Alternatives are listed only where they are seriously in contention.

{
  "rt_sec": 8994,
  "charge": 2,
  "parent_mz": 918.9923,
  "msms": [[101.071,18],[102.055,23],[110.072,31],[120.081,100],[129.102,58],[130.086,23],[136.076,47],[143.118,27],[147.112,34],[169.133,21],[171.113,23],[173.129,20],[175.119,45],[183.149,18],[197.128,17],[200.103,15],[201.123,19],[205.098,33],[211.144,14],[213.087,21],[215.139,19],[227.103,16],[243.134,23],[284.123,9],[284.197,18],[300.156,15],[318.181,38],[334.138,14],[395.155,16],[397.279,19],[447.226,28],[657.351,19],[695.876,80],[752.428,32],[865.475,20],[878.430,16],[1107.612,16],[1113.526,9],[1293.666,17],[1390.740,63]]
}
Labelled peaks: 102.055 = imm E; 120.081 = imm F; 129.102 = y1-H2O; 130.086 = y1-NH3; 136.076 = imm Y; 143.118 = GI-CO internal; 147.112 = y1; 171.113 = GI internal; 173.129 = VT-CO internal; 197.128 = TL-H2O internal; 201.123 = VT internal; 205.098 = b2; 213.087 = PN(deam) internal; 215.139 = TL internal; 227.103 = EP internal; 243.134 = IE internal; 284.123 = PN(deam)A internal; 300.156 = GIE internal; 318.181 = b3; 447.226 = b4; 695.876 = y12++; 752.428 = y6; 1107.612 = y9; 1390.740 = y12
Candidate: FGIEPN(deam)AELIYEVTLK (strong, 90%)
PTMs: deamidation on N6
Calculated mass: 1835.9557 Da
Error: +7.8 ppm
Source protein: Peptidyl-prolyl cis-trans isomerase FKBP5 (FKBP5, Q13451)
Residues: 233-248
Measured neutral mass: 1835.970 Da

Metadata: The sample was obtained from Homo sapiens. Protease used: trypsin. Fragmentation: HCD.